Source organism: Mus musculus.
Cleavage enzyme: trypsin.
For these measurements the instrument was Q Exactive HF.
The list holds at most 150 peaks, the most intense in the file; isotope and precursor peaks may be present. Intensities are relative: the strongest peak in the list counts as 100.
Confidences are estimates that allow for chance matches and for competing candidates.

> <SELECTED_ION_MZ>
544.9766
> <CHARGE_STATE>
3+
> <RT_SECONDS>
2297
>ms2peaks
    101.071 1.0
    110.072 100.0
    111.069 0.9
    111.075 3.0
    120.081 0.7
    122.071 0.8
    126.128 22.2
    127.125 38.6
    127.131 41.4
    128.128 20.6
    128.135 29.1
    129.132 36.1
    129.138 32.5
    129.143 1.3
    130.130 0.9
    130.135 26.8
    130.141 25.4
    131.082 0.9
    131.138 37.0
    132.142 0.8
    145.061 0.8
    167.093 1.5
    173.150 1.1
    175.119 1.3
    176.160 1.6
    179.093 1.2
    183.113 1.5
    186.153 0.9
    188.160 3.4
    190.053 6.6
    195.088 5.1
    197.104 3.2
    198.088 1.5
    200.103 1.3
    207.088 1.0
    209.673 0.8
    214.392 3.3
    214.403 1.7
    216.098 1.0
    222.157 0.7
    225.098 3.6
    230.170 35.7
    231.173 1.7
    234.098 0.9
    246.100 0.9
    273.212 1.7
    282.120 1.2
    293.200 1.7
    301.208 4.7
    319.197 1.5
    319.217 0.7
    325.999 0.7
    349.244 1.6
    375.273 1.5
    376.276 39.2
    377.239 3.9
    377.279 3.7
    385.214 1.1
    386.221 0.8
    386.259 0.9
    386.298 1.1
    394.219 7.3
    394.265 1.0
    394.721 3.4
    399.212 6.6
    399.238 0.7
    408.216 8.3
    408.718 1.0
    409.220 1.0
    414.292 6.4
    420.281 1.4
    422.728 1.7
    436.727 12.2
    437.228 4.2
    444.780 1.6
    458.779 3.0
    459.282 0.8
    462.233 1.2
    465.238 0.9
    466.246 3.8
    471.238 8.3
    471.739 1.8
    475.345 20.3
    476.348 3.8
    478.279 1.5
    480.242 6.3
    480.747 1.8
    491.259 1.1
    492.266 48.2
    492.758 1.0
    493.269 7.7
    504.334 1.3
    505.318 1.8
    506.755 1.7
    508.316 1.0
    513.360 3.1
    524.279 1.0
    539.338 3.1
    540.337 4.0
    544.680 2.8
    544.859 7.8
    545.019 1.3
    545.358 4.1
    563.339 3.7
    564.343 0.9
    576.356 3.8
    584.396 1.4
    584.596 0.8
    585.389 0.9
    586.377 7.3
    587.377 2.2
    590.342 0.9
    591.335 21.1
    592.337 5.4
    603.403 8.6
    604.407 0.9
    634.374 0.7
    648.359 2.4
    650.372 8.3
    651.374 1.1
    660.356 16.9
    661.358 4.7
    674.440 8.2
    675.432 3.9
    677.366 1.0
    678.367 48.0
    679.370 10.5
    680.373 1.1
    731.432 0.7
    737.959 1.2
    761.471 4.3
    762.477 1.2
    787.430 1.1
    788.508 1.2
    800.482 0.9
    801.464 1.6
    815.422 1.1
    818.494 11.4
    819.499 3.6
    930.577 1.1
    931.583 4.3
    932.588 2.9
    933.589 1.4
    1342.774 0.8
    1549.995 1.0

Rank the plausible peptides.
[TMT6plex]-FDVSHGSAQVK[TMT6plex] (confidence 99%)

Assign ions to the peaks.
imm. Q at 101.071, imm. H at 110.072, imm. H M+1 at 111.075, imm. F at 120.081, reporter ion at 126.128, reporter ion at 127.125, reporter ion at 127.131, reporter ion at 128.128, reporter ion at 128.135, reporter ion at 129.132, reporter ion at 129.138, reporter ion at 129.143, reporter ion at 130.130, reporter ion at 130.135, reporter ion at 130.141, reporter ion at 131.138, reporter ion M+1 at 132.142, internal-GS at 145.061, internal-HG-CO at 167.093, internal-HG at 195.088, internal-SH-CO at 197.104, internal-GSA-H2O at 198.088, internal-AQ at 200.103, internal-SH-H2O at 207.088, internal-GSA at 216.098, internal-SH at 225.098, intact tag at 230.170, intact tag M+1 at 231.173, internal-SHG at 282.120, a1 at 349.244, y1 at 376.276, b1 at 377.239, y1 M+1 at 377.279, b5-H2O^2+ at 399.212, b5^2+ at 408.216, b5^2+ M+1 at 408.718, b5^2+ M+2 at 409.220, b6^2+ at 436.727, b6^2+ M+1 at 437.228, b7-H2O^2+ at 471.238, b7-H2O^2+ M+1 at 471.739, y2 at 475.345, y2 M+1 at 476.348, y7^2+ at 478.279, b7^2+ at 480.242, b7^2+ M+1 at 480.747, b2 at 492.266, b2 M+1 at 493.269, b8-H2O^2+ at 506.755, a3 at 563.339, a3 M+1 at 564.343, y3-H2O at 585.389, y3-NH3 at 586.377, y3-NH3 M+1 at 587.377, b3 at 591.335, b3 M+1 at 592.337, y3 at 603.403, y3 M+1 at 604.407, a4 at 650.372, a4 M+1 at 651.374, b4-H2O at 660.356, b4-H2O M+1 at 661.358, y4 at 674.440, b4 at 678.367, b4 M+1 at 679.370, b4 M+2 at 680.373, y5 at 761.471, y5 M+1 at 762.477, a5 at 787.430, y6-H2O at 800.482, y6-NH3 at 801.464, b5 at 815.422, y6 at 818.494, y6 M+1 at 819.499

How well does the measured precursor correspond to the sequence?
Error in ppm: +2.6 (calculated m/z 544.9752).

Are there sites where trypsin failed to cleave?
None present.